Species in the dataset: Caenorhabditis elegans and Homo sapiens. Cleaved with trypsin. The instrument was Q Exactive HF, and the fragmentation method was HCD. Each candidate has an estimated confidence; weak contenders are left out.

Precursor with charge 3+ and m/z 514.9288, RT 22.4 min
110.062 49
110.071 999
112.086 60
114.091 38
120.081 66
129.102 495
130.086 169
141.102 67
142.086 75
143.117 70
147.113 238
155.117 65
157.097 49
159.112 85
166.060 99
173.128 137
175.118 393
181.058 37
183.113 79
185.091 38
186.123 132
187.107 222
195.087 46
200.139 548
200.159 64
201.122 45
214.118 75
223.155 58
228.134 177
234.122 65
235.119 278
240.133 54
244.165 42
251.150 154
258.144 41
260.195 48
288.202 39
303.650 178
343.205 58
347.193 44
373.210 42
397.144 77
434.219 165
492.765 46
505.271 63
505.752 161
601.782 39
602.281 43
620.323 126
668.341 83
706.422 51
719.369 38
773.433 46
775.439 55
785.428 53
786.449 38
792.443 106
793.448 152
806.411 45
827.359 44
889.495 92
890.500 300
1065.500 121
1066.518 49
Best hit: NIIHGSDSVK(cm)SAEK (75%)
Observed mass: 1541.765 Da
What each peak is:
y1 147.113
y3 347.193
y4 434.219
y5 620.323
y7 806.411
y10 1065.500
y11²⁺ 601.782
b2 228.134
y1-H2O 129.102
y1-NH3 130.086
y2-H2O 258.144
a2 200.139
internal HGSD 397.144
immonium H 110.071
y11²⁺ iso1 602.281